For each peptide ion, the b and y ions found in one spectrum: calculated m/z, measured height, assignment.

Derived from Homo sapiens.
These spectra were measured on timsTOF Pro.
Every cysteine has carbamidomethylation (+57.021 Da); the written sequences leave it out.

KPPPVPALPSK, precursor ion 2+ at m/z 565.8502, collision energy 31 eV
323.208 58 b3, 331.198 75 y3, 444.282 40 y4, 519.329 59 b5, 612.372 36 y6, 616.382 63 b6,
687.419 99 b7, 800.503 100 b8, 808.493 91 y8, 905.545 92 y9, 1002.598 7 y10

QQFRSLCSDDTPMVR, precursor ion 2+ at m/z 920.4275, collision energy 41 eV
502.281 48 y4, 647.326 71 b5, 718.355 13 y6, 760.410 41 b6, 920.414 100 y8, 920.441 87 b7,
1080.445 56 y9, 1193.529 20 y10

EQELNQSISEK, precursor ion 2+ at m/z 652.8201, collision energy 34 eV
363.187 73 y3, 387.151 71 b3, 563.304 100 y5, 691.362 71 y6, 805.405 71 y7, 829.369 98 b7,
918.489 87 y8, 1047.532 71 y9, 1158.527 64 b10